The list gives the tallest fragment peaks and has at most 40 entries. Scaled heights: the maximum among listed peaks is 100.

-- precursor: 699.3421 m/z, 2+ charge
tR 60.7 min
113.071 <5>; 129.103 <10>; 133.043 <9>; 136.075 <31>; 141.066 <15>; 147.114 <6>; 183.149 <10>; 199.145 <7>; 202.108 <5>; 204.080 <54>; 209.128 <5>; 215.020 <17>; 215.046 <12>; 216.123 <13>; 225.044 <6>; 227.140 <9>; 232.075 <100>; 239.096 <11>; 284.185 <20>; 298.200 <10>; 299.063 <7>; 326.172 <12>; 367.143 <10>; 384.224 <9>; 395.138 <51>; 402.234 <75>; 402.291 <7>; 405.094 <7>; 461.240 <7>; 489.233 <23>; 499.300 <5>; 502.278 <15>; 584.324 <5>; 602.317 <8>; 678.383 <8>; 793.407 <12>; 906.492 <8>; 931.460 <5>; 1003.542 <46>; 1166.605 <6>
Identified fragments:
  147.11 y1
  402.23 y4
  678.38 y6
  793.41 y7
  906.49 y8
  1003.54 y9
  502.28 y9(2+)
  1166.61 y10
  232.08 b2
  395.14 b3
  129.10 y1-18
  384.22 y4-18
  133.04 a1
  204.08 a2
  367.14 a3
  326.17 PID internal
  461.24 YIPS internal
  489.23 YPID internal
  602.32 PIDYI internal
  136.08 imm(Y)
Candidate: C[+57.0215]AYPIDYIPSAK
How sure: confident
Modifications: carbamidomethylation on C1 | Elemental formula: C64H96N14O19S | Theoretical neutral mass: 1396.6697 Da | Error: -0.0 ppm | Share of listed intensity explained: 73% | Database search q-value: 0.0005 | Organism: Saccharomyces cerevisiae | Measured neutral mass: 1396.670 Da

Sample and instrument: The analysed material came from Saccharomyces cerevisiae. Sample details: strain: VBD2070; material: meiotic cells; genotype: ndt80 deletion, Exo1-TAP, inducible CDC5; treatment: CDC5 induction; time: 8 h 15 min in meiosis (1 h 15 min after CDC5 induction); medium: sporulation medium; extract: Exo1-TAP pull-down, excised gel band. The proteins were cleaved with trypsin. Acquired on Q Exactive HF-X with HCD.